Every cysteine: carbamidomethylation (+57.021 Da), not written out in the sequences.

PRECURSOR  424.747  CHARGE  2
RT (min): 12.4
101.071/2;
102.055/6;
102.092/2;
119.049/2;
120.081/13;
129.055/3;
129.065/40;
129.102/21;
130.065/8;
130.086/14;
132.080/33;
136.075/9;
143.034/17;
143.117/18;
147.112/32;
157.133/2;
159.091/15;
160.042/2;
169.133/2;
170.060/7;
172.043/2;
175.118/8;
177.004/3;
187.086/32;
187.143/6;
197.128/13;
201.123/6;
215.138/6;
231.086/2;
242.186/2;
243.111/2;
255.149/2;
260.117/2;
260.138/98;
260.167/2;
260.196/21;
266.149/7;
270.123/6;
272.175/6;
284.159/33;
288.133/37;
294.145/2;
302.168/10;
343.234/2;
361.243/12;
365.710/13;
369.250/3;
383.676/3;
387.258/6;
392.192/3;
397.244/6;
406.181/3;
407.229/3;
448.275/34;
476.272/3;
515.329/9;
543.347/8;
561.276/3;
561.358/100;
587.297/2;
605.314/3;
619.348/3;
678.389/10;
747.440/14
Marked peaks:
y1 147.112
y2 260.196
y3 361.243
y4 448.275
y5 561.358
y6 747.440
b2 288.133
y1-H2O 129.102
y1-NH3 130.086
y2-H2O 242.186
y3-H2O 343.234
y5-H2O 543.347
y5-H2O 2+ 272.175
y6-NH3 2+ 365.710
b2-H2O 270.123
a2 260.138
internal TI-CO 187.143
internal TI-H2O 197.128
internal LS 201.123
internal TI 215.138
internal LST-H2O 284.159
internal LST 302.168
imm(W) 159.091
Putative peptide: TWLSTIK (99%)
Modified residues: none | Formula: C40H65N9O11 | Calculated monoisotopic mass: 847.4804 Da | Intensity explained: 64% | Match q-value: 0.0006 | Protein match: Uncharacterized protein (DDB_G0284579, Q54PG7) | Residues: 198-204 | Protein's organism: Dictyostelium discoideum | Neutral mass: 847.479 Da | Order not shown by the fragments: none

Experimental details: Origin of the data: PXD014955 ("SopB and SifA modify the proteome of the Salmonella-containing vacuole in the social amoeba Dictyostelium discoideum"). Species in the dataset: Dictyostelium discoideum and Salmonella enterica subsp. enterica serovar Typhimurium str. 14028S. The sample: fraction: gel slice 1. For digestion, trypsin was used. The mass spectrometer used was Q Exactive, with HCD as the fragmentation method.